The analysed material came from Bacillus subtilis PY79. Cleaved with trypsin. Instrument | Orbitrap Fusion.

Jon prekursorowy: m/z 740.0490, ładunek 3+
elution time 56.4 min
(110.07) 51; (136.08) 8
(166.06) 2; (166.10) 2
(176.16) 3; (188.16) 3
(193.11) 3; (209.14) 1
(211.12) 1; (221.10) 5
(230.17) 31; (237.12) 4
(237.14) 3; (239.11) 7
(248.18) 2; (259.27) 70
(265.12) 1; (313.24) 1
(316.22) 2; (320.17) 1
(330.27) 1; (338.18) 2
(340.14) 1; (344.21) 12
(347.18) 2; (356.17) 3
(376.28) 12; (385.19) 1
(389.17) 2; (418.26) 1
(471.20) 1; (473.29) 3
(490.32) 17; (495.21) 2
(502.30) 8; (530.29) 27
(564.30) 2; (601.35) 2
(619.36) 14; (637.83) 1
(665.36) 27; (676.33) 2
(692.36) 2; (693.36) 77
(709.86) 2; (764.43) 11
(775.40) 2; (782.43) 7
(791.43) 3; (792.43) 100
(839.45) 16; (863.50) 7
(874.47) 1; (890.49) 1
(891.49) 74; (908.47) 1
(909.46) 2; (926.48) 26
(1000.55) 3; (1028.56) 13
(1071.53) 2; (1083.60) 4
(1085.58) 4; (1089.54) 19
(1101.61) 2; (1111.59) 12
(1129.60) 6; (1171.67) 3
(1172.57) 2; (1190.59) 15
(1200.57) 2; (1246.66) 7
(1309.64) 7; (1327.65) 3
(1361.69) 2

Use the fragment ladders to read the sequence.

Neutral precursor mass: 2217.125 Da, from m/z 740.0490 at charge 3+.

y ladder, starting at 19.018 for water plus a proton, read from the C-terminus:
y1 376.28: +357.26 = K(+229.16)
y2 490.32: +114.04 = N
y3 619.36: +129.04 = E
y4 782.43: +163.07 = Y
y5 839.45: +57.02 = G
y6 926.48: +87.03 = S
y7 1089.54: +163.06 = Y
y8 1190.59: +101.05 = T
y9 1327.65: +137.06 = H
Spacing between the final y ion and MH+: 890.48 = unidentified residues

We read the b series from the N-terminus, starting from a proton (1.007):
b1 344.21: +343.20 = N with the terminal +229.16
b2 530.29: +186.08 = W
b3 693.36: +163.07 = Y
b4 792.43: +99.07 = V
b5 891.49: +99.06 = V
b6 1028.56: +137.07 = H
b7 1129.60: +101.04 = T

Peptide: [TMT6plex]-NWYVVHTYSGYENK[TMT6plex] | calculated mass: 2217.126 Da.

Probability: 99%
Ion assignments: imm H = 110.07 | imm Y = 136.08 | internal VH-28 = 209.14 | internal HT-28 = 211.12 | internal HT-18 = 221.10 | tag ion = 230.17 | internal TY-28 = 237.12 | internal VH = 237.14 | internal HT = 239.11 | internal TY = 265.12 | a1 = 316.22 | internal VHT-18 = 320.17 | internal VHT = 338.18 | b1 = 344.21 | y1 = 376.28 | y2-17 = 473.29 | y2 = 490.32 | a2 = 502.30 | b2 = 530.29 | y3-18 = 601.35 | y3 = 619.36 | b8-18^2+ = 637.83 | a3 = 665.36 | b3-17 = 676.33 | b3 = 693.36 | b10-18^2+ = 709.86 | a4 = 764.43 | b4-17 = 775.40 | y4 = 782.43 | b4 = 792.43 | y5 = 839.45 | a5 = 863.50 | b5-17 = 874.47 | b5 = 891.49 | y6-18 = 908.47 | y6-17 = 909.46 | y6 = 926.48 | a6 = 1000.55 | b6 = 1028.56 | y7-18 = 1071.53 | y7 = 1089.54 | a7 = 1101.61 | b7-18 = 1111.59 | b7 = 1129.60 | y8-18 = 1172.57 | y8 = 1190.59 | y9-18 = 1309.64 | y9 = 1327.65 | b9-18 = 1361.69